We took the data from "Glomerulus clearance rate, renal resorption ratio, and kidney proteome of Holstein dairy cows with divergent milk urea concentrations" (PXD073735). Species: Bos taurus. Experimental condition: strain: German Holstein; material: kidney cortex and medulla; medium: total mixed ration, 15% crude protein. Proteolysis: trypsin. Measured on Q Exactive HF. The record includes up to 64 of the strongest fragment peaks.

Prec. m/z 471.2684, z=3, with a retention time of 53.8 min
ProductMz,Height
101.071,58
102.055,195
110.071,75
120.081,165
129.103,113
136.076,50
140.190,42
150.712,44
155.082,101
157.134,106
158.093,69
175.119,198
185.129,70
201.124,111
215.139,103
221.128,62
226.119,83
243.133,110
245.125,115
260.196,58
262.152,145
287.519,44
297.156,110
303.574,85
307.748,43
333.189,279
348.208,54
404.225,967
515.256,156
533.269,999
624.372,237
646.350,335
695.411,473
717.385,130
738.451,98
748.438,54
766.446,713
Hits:
1. KLDLPGAALEAASR - 99%
Modifications: none
Matched intensity: 86%
Protein: Beta-ureidopropionase 1 (UPB1, A0A3Q1MFR9)
Peak identities: 533.27 (y5); 404.23 (y4); 766.45 (b8); 695.41 (b7); 646.35 (y6); 333.19 (y3); 624.37 (b6); 175.12 (y1); 102.06 (immonium E); 515.26 (y5-H2O); 262.15 (y2); 717.39 (y7); 245.13 (y2-NH3); 243.13 (int LE); 297.16 (int PGAA); 157.13 (int AL-CO); 215.14 (int LE-CO); 155.08 (int PG); 738.45 (a8); 226.12 (int PGA); 185.13 (int AL); 158.09 (y1-NH3); 748.44 (b8-H2O); 348.21 (b7²⁺)